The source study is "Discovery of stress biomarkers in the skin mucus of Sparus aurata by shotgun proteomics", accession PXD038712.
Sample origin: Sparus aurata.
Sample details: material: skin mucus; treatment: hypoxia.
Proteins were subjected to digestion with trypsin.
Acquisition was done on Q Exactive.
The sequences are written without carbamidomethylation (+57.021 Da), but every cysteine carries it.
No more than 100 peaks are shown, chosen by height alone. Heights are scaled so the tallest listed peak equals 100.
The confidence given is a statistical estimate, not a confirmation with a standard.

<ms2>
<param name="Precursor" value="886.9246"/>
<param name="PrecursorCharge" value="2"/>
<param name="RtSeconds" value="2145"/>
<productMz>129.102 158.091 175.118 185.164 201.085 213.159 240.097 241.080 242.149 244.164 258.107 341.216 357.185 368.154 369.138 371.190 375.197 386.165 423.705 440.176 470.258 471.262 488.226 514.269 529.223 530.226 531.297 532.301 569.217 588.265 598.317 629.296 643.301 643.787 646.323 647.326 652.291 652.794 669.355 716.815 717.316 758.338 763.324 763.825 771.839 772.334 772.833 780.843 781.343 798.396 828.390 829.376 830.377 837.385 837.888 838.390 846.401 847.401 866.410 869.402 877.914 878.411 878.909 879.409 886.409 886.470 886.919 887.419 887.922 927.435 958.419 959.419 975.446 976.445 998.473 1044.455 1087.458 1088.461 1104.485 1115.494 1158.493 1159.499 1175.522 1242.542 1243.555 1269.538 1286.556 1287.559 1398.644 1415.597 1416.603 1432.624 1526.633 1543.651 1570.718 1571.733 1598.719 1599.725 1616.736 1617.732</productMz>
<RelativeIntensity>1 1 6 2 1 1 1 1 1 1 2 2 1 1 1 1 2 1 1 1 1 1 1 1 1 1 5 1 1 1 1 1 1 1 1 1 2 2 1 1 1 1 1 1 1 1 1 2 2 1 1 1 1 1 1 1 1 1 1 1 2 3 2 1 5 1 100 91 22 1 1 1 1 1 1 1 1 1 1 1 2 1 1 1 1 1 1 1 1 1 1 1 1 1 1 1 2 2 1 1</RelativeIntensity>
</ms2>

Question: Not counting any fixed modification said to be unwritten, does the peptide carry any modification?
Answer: No, there is none to report.

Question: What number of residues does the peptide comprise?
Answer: Residue count: 15.

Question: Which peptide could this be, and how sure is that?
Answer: VLQEQAEEAEDRAER [0.99]

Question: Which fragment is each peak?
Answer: {"158.09": "y1-NH3", "175.12": "y1", "185.16": "a2", "201.09": "AE internal", "213.16": "b2", "240.10": "QE-H2O internal", "242.15": "LQ internal", "258.11": "QE internal", "341.22": "b3", "357.19": "y3-H2O", "368.15": "QEQ-H2O internal", "371.19": "LQE internal", "375.20": "y3", "386.17": "QEQ internal", "423.71": "y7^2", "470.26": "b4", "471.26": "b4 M+1", "488.23": "y8^2", "514.27": "y4-NH3", "531.30": "y4", "532.30": "y4 M+1", "588.27": "y10^2", "598.32": "b5", "629.30": "y5-NH3", "643.79": "y11-NH3^2", "646.32": "y5", "647.33": "y5 M+1", "652.29": "y11^2", "652.79": "y11^2 M+1", "669.36": "b6", "716.82": "y12^2", "717.32": "y12^2 M+1", "758.34": "y6-NH3", "771.84": "y13-H2O^2", "772.33": "y13-NH3^2", "772.83": "y13-NH3^2 M+1", "780.84": "y13^2", "781.34": "y13^2 M+1", "798.40": "b7", "828.39": "y7-H2O", "829.38": "y7-NH3", "830.38": "y7-NH3 M+1", "837.39": "y14^2", "837.89": "y14^2 M+1", "838.39": "y14^2 M+2", "846.40": "y7", "847.40": "y7 M+1", "877.91": "precursor-H2O^2", "878.41": "precursor-NH3^2", "878.91": "precursor-NH3^2 M+1", "879.41": "precursor-NH3^2 M+2", "886.92": "precursor^2", "887.42": "precursor^2 M+1", "887.92": "precursor^2 M+2", "927.44": "b8", "958.42": "y8-NH3", "959.42": "y8-NH3 M+1", "975.45": "y8", "976.45": "y8 M+1", "998.47": "b9", "1087.46": "y9-NH3", "1088.46": "y9-NH3 M+1", "1104.49": "y9", "1158.49": "y10-NH3", "1159.50": "y10-NH3 M+1", "1175.52": "y10", "1242.54": "b11", "1243.56": "b11 M+1", "1286.56": "y11-NH3", "1287.56": "y11-NH3 M+1", "1398.64": "b12", "1415.60": "y12-NH3", "1416.60": "y12-NH3 M+1", "1432.62": "y12", "1543.65": "y13-NH3", "1570.72": "a14", "1571.73": "a14 M+1", "1598.72": "b14", "1599.73": "b14 M+1"}

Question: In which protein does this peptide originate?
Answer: Tropomyosin alpha-3 chain-like (LOC115581997, A0A671UX99), residues 17 to 31.

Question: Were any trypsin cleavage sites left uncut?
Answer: It contains 1, located after R12.

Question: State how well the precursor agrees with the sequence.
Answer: Using the theoretical m/z of 886.9241, one obtains an error of +0.6 ppm.

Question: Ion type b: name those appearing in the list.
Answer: b2, b3, b4, b5, b6, b7, b8, b9, b11, b12 and b14.